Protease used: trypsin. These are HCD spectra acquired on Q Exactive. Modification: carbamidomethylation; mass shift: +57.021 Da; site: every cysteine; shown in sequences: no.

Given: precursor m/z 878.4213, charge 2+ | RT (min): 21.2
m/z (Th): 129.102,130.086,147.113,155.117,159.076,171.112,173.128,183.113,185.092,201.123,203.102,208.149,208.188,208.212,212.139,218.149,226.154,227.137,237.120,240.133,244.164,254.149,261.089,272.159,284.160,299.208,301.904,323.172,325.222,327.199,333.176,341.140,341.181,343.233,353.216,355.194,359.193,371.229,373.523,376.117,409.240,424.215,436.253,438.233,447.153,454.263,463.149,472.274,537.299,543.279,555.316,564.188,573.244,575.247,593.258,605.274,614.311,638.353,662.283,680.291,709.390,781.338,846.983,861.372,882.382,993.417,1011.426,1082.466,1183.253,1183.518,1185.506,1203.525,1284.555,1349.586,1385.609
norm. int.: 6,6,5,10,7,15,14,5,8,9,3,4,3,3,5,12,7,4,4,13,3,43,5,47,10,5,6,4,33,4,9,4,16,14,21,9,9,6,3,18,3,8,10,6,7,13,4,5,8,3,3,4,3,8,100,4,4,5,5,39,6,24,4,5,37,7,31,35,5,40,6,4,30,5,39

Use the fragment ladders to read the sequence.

Precursor m/z = 878.4213, charge = 2+, neutral mass = 1754.828 Da.

y series, C-terminal end first, starting from the mass of water plus a proton (19.018):
y1 147.113: +128.095 = K
y2 218.149: +71.036 = A
y3 333.176: +115.027 = D
y5 593.258: +260.082 = a gap that may be E + M (this step gives no order)
y6 680.291: +87.033 = S
y7 781.338: +101.047 = T
y8 882.382: +101.044 = T
y9 1011.426: +129.044 = E
y10 1082.466: +71.040 = A
y11 1183.518: +101.052 = T
y12 1284.555: +101.037 = T
y13 1385.609: +101.054 = T
End of the y ladder to MH+: 370.23 = a gap of unknown composition

Start at 1.007 (a proton) and follow the b series from the N-terminus:
b2 171.112: +170.105 = a gap that may be A + V, or G + L/I (this step gives no order)
b3 272.159: +101.047 = T
b4 371.229: +99.070 = V
b5 472.274: +101.045 = T

The steps fix <170.105>TVTTTAETTS<260.082>DAK, where a mass stands for residues that they leave open.

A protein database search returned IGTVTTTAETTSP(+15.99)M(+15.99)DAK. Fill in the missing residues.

The gap of 170.105 is IG, calculated 170.106.
The gap of 260.082 is P(+15.99)M(+15.99), calculated 260.083.
The peptide's calculated mass is 1754.824 Da.

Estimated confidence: 0.90
Matched peaks: 147.113 -> y1, 218.149 -> y2, 333.176 -> y3, 593.258 -> y5, 680.291 -> y6, 781.338 -> y7, 882.382 -> y8, 1011.426 -> y9, 1082.466 -> y10, 1183.518 -> y11, 1284.555 -> y12, 1385.609 -> y13, 171.112 -> b2, 272.159 -> b3, 371.229 -> b4, 472.274 -> b5, 129.102 -> y1-H2O, 130.086 -> y1-NH3, 201.123 -> y2-NH3, 575.247 -> y5-H2O, 662.283 -> y6-H2O, 993.417 -> y9-H2O, 254.149 -> b3-H2O, 353.216 -> b4-H2O, 454.263 -> b5-H2O, 555.316 -> b6-H2O, 244.164 -> a3, 343.233 -> a4, 159.076 -> internal-GT, 185.092 -> internal-TT-H2O, 203.102 -> internal-TT, 261.089 -> internal-P(+15.99)M(+15.99), 359.193 -> internal-GTVT, 376.117 -> internal-P(+15.99)M(+15.99)D, 447.153 -> internal-P(+15.99)M(+15.99)DA, 463.149 -> internal-SP(+15.99)M(+15.99)D